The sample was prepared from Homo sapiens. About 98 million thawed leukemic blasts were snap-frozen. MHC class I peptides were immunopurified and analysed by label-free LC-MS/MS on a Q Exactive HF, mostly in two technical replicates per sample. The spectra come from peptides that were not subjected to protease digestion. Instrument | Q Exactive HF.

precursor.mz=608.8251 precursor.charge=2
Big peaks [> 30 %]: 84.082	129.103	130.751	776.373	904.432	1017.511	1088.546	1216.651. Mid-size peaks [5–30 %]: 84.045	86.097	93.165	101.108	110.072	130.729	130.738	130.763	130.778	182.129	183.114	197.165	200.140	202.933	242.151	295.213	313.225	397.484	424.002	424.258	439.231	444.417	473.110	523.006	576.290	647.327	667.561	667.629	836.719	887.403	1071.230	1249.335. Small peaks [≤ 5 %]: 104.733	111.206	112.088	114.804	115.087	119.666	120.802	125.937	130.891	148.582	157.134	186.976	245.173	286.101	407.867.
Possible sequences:
- KALQEAHRTY (99%)
Modifications: none | Calculated mass: 1215.6360 Da | Precursor error: -0.3 ppm | Neutral mass: 1215.636 Da
Fragment annotation: y3 +RTY at 439.231; y4 +H at 576.290; y5 +A at 647.327; y6 +E at 776.373; y7 +Q at 904.432; y8 +L at 1017.511; y9 +A at 1088.546; b2 +KA at 200.140; b3 +L at 313.225; y7-NH3 at 887.403; b2-H2O at 182.129; b2-NH3 at 183.114; b3-H2O at 295.213; b4-NH3 at 424.258; a1 at 101.108; precursor at 1216.651; int(LQ) at 242.151; imm E-H2O at 84.045; imm K-NH3 at 84.082; imm L/I at 86.097; imm H at 110.072; imm R-NH3 at 112.088